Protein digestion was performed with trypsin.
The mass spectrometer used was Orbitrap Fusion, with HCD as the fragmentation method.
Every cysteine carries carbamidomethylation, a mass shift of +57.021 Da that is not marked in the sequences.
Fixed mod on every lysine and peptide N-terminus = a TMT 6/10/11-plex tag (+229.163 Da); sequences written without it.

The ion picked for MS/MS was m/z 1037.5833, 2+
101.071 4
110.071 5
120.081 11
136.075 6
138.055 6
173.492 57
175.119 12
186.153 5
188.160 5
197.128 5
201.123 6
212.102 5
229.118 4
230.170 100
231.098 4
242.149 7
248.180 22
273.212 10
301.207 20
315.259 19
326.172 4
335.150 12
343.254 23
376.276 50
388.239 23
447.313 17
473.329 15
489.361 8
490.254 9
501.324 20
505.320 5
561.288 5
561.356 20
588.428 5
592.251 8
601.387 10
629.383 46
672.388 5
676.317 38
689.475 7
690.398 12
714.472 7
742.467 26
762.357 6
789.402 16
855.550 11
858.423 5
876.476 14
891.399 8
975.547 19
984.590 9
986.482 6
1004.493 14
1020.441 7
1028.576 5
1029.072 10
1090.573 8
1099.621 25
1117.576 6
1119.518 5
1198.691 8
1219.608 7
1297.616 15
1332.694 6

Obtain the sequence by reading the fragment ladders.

The precursor ion (m/z 1037.5833, charge 2+) has a neutral mass of 2073.152 Da.

y series, C-terminal end first, starting from the mass of water plus a proton (19.018):
y1 376.276: +357.258 = K(+229.16)
y2 447.313: +71.037 = A
y3 561.356: +114.043 = N
y4 690.398: +129.042 = E
y5 876.476: +186.078 = W
y6 975.547: +99.071 = V
y7 1090.573: +115.026 = D
y8 1219.608: +129.035 = E
y9 1332.694: +113.086 = L/I
End of the y ladder to MH+: 741.47 = residues not identified by this step

b ions in order from the N-terminus, measured from a proton (1.007):
b1 301.207: +300.200 = A with the terminal +229.16
b2 388.239: +87.032 = S
b3 501.324: +113.085 = L/I
b4 629.383: +128.059 = Q
b5 742.467: +113.084 = L/I
b6 855.550: +113.083 = L/I
b7 984.590: +129.040 = E
b8 1099.621: +115.031 = D
b9 1198.691: +99.070 = V

Answer: the peptide is ASLQLLEDVWENAK, with calculated mass 2073.151 Da. The steps do not tell L from I, so the letters chosen there are not shown by the ladders.

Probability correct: 0.99
Peak identities: 101.071 (Imm-Q) | 201.123 (SL internal) | 230.170 (tag ion) | 242.149 (LQ internal) | 273.212 (a1) | 301.207 (b1) | 376.276 (y1) | 388.239 (b2) | 447.313 (y2) | 473.329 (a3) | 501.324 (b3) | 561.356 (y3) | 601.387 (a4) | 629.383 (b4) | 672.388 (y4-H2O) | 690.398 (y4) | 714.472 (a5) | 742.467 (b5) | 855.550 (b6) | 876.476 (y5) | 975.547 (y6) | 984.590 (b7) | 1028.576 (p-H2O++) | 1029.072 (p-NH3++) | 1090.573 (y7) | 1099.621 (b8) | 1198.691 (b9) | 1219.608 (y8) | 1332.694 (y9)